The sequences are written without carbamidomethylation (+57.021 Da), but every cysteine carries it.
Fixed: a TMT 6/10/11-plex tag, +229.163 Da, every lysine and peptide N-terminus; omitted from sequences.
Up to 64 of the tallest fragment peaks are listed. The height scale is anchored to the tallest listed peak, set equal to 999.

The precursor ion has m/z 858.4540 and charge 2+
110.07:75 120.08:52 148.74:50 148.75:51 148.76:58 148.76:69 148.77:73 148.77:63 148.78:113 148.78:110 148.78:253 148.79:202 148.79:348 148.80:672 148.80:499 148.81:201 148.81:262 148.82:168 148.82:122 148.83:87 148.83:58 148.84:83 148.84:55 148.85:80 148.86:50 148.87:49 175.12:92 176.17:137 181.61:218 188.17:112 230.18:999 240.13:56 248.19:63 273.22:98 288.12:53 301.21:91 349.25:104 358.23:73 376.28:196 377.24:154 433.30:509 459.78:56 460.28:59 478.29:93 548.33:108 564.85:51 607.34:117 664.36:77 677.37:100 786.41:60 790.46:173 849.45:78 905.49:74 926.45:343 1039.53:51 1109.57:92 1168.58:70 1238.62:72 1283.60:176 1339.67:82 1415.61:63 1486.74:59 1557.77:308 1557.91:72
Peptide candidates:
- FTEGFDIEN[+0.9840]GK	99%
PTMs: deamidation on N9; Theoretical neutral mass: 1714.8820 Da; Share of listed intensity explained: 30%; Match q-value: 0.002; From protein: Glycerophosphodiester phosphodiesterase, periplasmic (glpQ, P09394); Protein positions: 117-127; Taxon: Escherichia coli; Precursor neutral mass: 1714.893 Da; Residues the ladder does not order: none
Ion assignments:
120.08	imm(F)
288.12	internal-TEG
349.25	a1
376.28	y1
377.24	b1
433.30	y2
460.28	b2-H2O
478.29	b2
548.33	y3
607.34	b3
664.36	b4
677.37	y4
790.46	y5
849.45	parent-H2O++
905.49	y6
926.45	b6
1039.53	b7
1109.57	y8
1168.58	b8
1238.62	y9
1283.60	b9
1339.67	y10

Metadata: Organism(s): Escherichia coli. The study tests how a high-abundance recombinant protein (BSA) interferes with quantification of E. coli host cell proteins in TMT-multiplexed carrier-proteome experiments. It compares MS2 and MS3 (SPS with real-time search) acquisition methods and introduces an interference detection channel to flag co-isolation and co-fragmentation. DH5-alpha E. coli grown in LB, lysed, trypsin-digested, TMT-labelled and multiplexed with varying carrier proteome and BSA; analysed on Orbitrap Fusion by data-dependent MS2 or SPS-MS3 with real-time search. Sample details: strain: DH5-alpha; material: cell lysate digest; medium: LB broth. The digest was prepared with trypsin. The fragmentation method was HCD, and the measurements were made on Orbitrap Fusion.